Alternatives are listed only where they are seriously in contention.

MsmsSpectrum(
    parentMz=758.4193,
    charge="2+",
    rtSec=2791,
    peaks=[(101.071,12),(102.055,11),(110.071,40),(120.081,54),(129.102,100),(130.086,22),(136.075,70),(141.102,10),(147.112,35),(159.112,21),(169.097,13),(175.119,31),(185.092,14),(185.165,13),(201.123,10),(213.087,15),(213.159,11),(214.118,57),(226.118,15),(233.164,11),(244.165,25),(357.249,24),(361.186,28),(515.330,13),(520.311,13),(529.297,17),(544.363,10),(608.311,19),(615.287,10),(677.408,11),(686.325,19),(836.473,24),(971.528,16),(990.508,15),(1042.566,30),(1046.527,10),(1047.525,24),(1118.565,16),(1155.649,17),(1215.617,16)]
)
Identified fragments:
  129.102 y1-H2O
  136.075 imm Y
  214.118 b2
  120.081 imm F
  110.071 imm H
  147.112 y1
  1042.566 y9
  361.186 b3
  357.249 y3
  130.086 y1-NH3
  1155.649 y10
  971.528 y8
  520.311 y4
Putative IDs:
1. VNFLASNLHYPLK (confident, 99%)
Mods: none
Chemical formula: C72H110N18O18
Error: -0.3 ppm
Intensity explained: 55%
Measured neutral mass: 1514.824 Da

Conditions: Digest: trypsin. MS instrument: Q Exactive HF-X.